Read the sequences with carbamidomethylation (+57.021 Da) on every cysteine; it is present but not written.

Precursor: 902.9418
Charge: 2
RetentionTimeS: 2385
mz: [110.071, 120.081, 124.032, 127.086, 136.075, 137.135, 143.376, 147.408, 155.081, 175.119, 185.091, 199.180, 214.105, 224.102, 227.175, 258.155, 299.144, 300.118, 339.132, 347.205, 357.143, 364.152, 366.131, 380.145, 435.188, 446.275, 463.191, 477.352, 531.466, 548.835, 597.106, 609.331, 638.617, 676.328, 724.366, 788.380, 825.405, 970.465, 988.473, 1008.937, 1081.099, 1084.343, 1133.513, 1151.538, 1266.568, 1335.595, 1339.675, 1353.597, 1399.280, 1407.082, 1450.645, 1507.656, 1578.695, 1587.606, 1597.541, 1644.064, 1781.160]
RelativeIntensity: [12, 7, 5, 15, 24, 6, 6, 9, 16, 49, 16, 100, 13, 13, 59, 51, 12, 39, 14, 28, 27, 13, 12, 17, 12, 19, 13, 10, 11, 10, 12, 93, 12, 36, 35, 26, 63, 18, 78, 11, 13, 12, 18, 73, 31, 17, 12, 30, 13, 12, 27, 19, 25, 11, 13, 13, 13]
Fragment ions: 175.119 (y1); 347.205 (y3); 446.275 (y4); 609.331 (y5); 724.366 (y6); 825.405 (y7); 988.473 (y8); 1151.538 (y9); 1266.568 (y10); 1353.597 (y11); 1450.645 (y12); 1507.656 (y13); 1578.695 (y14); 227.175 (b2); 258.155 (y2-H2O); 970.465 (y8-H2O); 1133.513 (y9-H2O); 1335.595 (y11-H2O); 199.180 (a2); 127.086 (int. GP-CO); 155.081 (int. GP); 185.091 (int. PS); 300.118 (int. PSD); 357.143 (int. GPSD); 366.131 (int. SDY); 380.145 (int. YTD); 136.075 (imm Y)
ID: LLAGPSDYYTDYVATR, probability 0.99
Theoretical neutral mass: 1803.8679 Da; Cleavages seen: 13 of 15; Residues the ladder does not order: A14-T15

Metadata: MS/MS fragmentation: HCD. Sample: chemically synthesised peptides.